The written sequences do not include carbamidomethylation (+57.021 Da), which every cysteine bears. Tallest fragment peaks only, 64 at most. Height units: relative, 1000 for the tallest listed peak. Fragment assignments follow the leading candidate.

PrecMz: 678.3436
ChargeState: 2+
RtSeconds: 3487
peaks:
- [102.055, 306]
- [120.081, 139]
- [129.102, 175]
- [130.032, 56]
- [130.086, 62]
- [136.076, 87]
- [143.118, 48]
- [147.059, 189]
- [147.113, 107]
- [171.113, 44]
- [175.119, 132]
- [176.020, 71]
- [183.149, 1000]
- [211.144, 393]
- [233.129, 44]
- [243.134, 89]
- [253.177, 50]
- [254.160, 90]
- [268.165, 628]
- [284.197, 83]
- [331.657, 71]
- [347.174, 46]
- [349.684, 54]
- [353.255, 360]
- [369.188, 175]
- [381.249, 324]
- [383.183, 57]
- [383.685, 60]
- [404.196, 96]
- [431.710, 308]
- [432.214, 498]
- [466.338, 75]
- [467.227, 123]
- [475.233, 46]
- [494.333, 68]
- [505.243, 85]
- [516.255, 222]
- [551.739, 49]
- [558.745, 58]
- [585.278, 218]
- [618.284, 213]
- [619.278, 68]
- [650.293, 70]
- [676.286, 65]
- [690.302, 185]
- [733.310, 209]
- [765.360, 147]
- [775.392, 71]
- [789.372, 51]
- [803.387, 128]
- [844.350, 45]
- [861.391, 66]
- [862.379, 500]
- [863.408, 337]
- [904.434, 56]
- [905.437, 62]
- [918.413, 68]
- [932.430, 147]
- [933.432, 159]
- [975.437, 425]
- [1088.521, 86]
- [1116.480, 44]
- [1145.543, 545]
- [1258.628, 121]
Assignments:
y1: 175.119
y5: 618.284
y6: 733.310
y8: 975.437
y9: 1088.521
y10: 1145.543
y11: 1258.628
b2: 211.144
b3: 268.165
b4: 381.249
b5: 494.333
y7-H2O: 844.350
a2: 183.149
a4: 353.255
a5: 466.338
internal LG-CO: 143.118
internal LG: 171.113
internal LE: 243.134
internal LGL: 284.197
imm(E): 102.055
Candidates, best first:
  PLGLLEDADQER, secure
Formula: C57H94N16O22 | Precursor mass error: -0.2 ppm | Explained intensity: 49% | Bonds covered: 8 of 11 | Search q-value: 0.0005 | Order not shown by the fragments: A8-E11

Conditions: This one is from Ectocarpus siliculosus. Sample details: strain: Ec32; material: histones from isolated nuclei; extract: acid-extracted histones, SDS-PAGE gel band, protease digest. Peptides were generated by digestion with trypsin. Recorded with HCD fragmentation (instrument: Q Exactive HF-X).